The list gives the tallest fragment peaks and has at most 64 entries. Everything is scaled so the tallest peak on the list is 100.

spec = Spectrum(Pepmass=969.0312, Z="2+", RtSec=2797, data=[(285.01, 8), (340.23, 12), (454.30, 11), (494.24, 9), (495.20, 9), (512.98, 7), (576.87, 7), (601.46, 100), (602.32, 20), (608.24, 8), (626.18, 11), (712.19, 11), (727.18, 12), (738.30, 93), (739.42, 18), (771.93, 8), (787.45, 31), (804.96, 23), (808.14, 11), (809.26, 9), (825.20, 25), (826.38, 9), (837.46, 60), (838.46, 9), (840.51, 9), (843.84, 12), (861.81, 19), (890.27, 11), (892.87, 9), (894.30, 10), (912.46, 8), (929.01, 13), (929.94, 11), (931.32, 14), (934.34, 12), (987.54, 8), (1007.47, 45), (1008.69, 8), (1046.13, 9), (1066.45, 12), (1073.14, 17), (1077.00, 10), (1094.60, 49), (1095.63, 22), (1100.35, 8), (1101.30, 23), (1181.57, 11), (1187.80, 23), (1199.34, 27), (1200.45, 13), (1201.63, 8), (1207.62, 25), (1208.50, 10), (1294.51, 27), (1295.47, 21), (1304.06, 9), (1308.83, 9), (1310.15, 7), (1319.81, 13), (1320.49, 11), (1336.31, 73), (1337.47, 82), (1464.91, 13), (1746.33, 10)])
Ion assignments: 601.46 is y5 | 738.30 is y6 +H | 837.46 is y7 +V | 1007.47 is y9 +GI | 1094.60 is y10 +S | 1207.62 is y11 +L | 1294.51 is y12 +S | 1464.91 is y14 +GL | 804.96 is y16(2+) +GS | 890.27 is y18(2+) +GI | 987.54 is b11 | 1100.35 is b12 +I | 712.19 is b8-H2O | 912.46 is b10-H2O | 1181.57 is b13-H2O | 602.32 is y5 M+1 | 739.42 is y6 M+1 | 838.46 is y7 M+1 | 1095.63 is y10 M+1 | 1208.50 is y11 M+1 | 1295.47 is y12 M+1
Call: [Carbamidomethyl]-TGIGSGLSLSGIVHPELSR
Reliability: likely
Precursor neutral mass: 1936.048 Da

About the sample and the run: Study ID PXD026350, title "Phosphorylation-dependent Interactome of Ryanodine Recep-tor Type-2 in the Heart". The analysed material came from Mus musculus. Recorded for this sample: material: heart ventricle lysate. Peptides were produced with trypsin as the protease. Peptides were fragmented with CID and the spectra were recorded on LTQ Orbitrap Discovery. Fragment tolerance: 0.5 m/z.